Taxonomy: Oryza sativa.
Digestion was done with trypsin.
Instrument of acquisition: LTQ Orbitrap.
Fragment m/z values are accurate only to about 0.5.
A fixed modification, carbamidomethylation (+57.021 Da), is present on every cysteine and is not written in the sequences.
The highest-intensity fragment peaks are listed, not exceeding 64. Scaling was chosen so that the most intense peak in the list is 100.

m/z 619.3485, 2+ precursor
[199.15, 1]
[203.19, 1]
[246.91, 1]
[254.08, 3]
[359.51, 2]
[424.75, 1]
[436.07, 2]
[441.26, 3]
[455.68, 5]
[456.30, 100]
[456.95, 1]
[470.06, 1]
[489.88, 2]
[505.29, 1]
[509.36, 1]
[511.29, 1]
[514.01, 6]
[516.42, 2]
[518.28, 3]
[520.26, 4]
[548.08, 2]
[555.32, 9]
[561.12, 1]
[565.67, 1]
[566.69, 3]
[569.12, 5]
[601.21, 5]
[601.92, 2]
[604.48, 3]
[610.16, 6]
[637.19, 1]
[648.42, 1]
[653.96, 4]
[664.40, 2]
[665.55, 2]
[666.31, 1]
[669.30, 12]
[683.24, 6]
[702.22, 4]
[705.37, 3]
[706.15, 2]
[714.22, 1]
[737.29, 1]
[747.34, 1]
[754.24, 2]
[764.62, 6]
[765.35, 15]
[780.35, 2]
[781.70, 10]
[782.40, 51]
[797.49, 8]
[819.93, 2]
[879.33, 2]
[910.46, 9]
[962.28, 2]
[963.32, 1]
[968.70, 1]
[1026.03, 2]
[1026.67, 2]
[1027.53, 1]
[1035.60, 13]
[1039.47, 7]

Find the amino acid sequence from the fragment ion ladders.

The uncharged mass of the precursor at m/z 619.3485 (2+) is 1236.682 Da.

y series, reading in from the C-terminus, initial value water plus a proton (19.018):
y 456.30: +437.28 = residues not identified by this step
y 555.32: +99.02 = V
y 669.30: +113.98 = N
y 797.49: +128.19 = K/Q
y 910.46: +112.97 = L/I
y 1039.47: +129.01 = E
Gap from the last y ion to MH+: 198.22 = possibly P + T, or V + V

Reading the b ions from the N-terminus, with a proton (1.007) as the start:
b 441.26: +440.25 = residues not identified by this step
b 683.24: +241.98 = possibly E + L/I, or K/Q + N
b 782.40: +99.16 = V
b 1035.60: +253.20 = possibly P + R
What is left from the last b ion to MH+ less water: 184.08 = possibly A + L/I, or P + S

Sequence with mass gaps: <198.22>EL(K/Q)NV<253.20><184.08>. I and L are not distinguished.

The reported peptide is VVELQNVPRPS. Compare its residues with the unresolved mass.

VV accounts for the 198.22 gap (calc. 198.137).
PR accounts for the 253.20 gap (calc. 253.154).
PS accounts for the 184.08 gap (calc. 184.085).
Whole peptide: calculated 1236.683 Da, measured 1236.682.

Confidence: 0.99
Labelled peaks: 456.30: y(4); 555.32: y(5); 669.30: y(6); 797.49: y(7); 910.46: y(8); 455.68: y(8)²⁺; 1039.47: y(9); 520.26: y(9)²⁺; 441.26: b(4); 683.24: b(6); 782.40: b(7); 1035.60: b(9); 518.28: b(9)²⁺; 780.35: y(7)-NH3; 765.35: b(7)-NH3